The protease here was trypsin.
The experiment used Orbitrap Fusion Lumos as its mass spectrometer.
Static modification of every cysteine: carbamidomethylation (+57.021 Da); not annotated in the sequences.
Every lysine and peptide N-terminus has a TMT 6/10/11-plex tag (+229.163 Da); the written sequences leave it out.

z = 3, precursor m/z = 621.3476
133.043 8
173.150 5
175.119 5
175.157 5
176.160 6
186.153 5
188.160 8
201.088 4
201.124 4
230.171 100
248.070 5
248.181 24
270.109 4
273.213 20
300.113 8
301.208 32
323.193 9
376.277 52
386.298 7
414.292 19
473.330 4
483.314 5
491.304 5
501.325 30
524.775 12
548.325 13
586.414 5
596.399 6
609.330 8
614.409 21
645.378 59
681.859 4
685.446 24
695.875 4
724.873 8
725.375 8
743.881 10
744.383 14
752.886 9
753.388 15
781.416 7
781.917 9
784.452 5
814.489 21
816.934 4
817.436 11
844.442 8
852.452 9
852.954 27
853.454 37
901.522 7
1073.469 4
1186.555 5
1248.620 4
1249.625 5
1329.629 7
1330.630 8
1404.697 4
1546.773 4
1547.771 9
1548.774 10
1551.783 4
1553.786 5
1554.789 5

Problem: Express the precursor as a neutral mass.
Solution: Neutral mass = 3 × (m/z − 1.00728) = 1861.021 Da.

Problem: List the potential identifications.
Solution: ALSIAESCRPGDK (99%)

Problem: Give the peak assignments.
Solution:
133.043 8 C(cam) immonium
173.150 5 unknown
175.119 5 unknown
175.157 5 unknown
176.160 6 unknown
186.153 5 unknown
188.160 8 unknown
201.088 4 internal-AE
201.124 4 internal-LS
230.171 100 whole tag
248.070 5 internal-SC
248.181 24 unknown
270.109 4 internal-PGD
273.213 20 a1
300.113 8 unknown
301.208 32 b1
323.193 9 y4^2
376.277 52 y1
386.298 7 a2
414.292 19 b2
473.330 4 a3
483.314 5 b3-H2O
491.304 5 y2
501.325 30 b3
524.775 12 y7^2
548.325 13 y3
586.414 5 a4
596.399 6 b4-H2O
609.330 8 b9^2
614.409 21 b4
645.378 59 y4
681.859 4 unknown
685.446 24 b5
695.875 4 unknown
724.873 8 y11^2
725.375 8 y11^2+i
743.881 10 b12^2
744.383 14 b12^2+i
752.886 9 unknown
753.388 15 unknown
781.416 7 y12^2
781.917 9 y12^2+i
784.452 5 y5-NH3
814.489 21 b6
816.934 4 unknown
817.436 11 unknown
844.442 8 unknown
852.452 9 unknown
852.954 27 unknown
853.454 37 unknown
901.522 7 b7
1073.469 4 unknown
1186.555 5 unknown
1248.620 4 y9
1249.625 5 y9+i
1329.629 7 unknown
1330.630 8 unknown
1404.697 4 unknown
1546.773 4 unknown
1547.771 9 unknown
1548.774 10 unknown
1551.783 4 unknown
1553.786 5 unknown
1554.789 5 unknown